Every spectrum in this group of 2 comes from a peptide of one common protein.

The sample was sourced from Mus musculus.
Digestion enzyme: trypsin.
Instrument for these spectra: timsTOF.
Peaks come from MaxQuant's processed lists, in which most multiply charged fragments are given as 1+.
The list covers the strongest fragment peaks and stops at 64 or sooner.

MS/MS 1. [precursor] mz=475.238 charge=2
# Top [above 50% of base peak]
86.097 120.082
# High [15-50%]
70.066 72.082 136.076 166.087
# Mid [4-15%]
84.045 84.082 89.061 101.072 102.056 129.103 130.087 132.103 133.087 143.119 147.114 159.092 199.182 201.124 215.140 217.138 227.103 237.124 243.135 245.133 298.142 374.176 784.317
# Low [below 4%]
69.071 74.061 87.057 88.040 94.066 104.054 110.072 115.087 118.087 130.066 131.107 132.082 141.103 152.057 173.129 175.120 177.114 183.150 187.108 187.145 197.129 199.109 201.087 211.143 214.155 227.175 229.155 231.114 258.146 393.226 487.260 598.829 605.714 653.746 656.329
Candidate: MLELPEAF
Confidence: highly likely, 95%
Alternatives: none
Interpreted peaks:
70.066  immonium P
84.045  immonium E-H2O
86.097  immonium L/I
102.056  immonium E
104.054  immonium M
120.082  immonium F
166.087  y(1)
183.150  internal LP-CO
199.109  internal PE-CO
201.087  internal EA
211.143  internal LP
215.140  internal LE-CO
217.138  a(2)
227.103  internal PE
237.124  y(2)
243.135  internal LE
245.133  b(2)
298.142  internal PEA
374.176  b(3)
487.260  b(4)

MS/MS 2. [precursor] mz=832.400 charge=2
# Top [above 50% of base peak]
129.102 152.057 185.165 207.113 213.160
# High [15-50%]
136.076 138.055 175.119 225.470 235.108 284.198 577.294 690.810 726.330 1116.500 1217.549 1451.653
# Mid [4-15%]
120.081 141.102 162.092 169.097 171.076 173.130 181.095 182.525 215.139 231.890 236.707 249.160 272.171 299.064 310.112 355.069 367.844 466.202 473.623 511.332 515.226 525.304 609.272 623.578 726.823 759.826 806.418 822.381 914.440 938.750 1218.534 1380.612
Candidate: LVAYTSDQ(+0.98)AHSSVER
Confidence: highly likely, 95%
Alternatives: none
Interpreted peaks:
136.076  immonium Y
175.119  y(1)
185.165  a(2)
207.113  internal AY-CO
213.160  b(2)
235.108  internal AY
284.198  b(3)
577.294  y(5)
609.272  y(11)(2+)
690.810  y(12)(2+)
726.330  y(13)(2+)
914.440  y(8)
1116.500  y(10)
1217.549  y(11)
1380.612  y(12)
1451.653  y(13)

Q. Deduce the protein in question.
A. Aromatic-L-amino-acid decarboxylase (Ddc, O88533).

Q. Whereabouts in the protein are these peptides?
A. MLELPEAF (125-132), LVAYTSDQAHSSVER (183-197).

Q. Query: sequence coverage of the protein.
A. 23 of 480 residues; coverage 5%.